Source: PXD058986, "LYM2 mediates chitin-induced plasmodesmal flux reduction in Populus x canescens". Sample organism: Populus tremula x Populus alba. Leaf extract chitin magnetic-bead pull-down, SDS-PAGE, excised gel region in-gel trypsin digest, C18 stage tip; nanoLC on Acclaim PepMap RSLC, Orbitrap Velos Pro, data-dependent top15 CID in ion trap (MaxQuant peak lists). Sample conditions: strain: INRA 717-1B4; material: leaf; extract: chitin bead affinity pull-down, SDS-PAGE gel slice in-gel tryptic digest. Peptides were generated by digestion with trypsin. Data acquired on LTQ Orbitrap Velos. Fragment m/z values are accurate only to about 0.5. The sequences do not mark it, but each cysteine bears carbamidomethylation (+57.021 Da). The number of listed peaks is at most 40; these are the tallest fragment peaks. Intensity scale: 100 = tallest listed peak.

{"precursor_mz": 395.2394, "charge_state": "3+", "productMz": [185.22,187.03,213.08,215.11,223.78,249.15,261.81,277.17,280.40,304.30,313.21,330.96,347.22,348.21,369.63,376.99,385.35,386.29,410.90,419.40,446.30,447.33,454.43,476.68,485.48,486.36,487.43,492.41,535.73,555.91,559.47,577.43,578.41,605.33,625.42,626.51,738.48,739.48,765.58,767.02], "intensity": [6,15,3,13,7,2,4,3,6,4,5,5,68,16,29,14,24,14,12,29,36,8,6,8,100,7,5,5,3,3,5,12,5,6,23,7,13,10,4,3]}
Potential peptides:
* DVKPANIVVTK (45%)
* DVKPANLVVTK (45%)
Neutral mass: 1182.696 Da
Matched peaks (first sequence): a2 at 187.03, b2 at 215.11, y4(2+) at 223.78, y5(2+) at 280.40, b6(2+) at 313.21, y3 at 347.22, b7(2+) at 369.63, b8(2+) at 419.40, y4 at 446.30, y4 13C at 447.33, y9(2+) at 485.48, y5 at 559.47, b6 at 625.42, b6 13C at 626.51, b7 at 738.48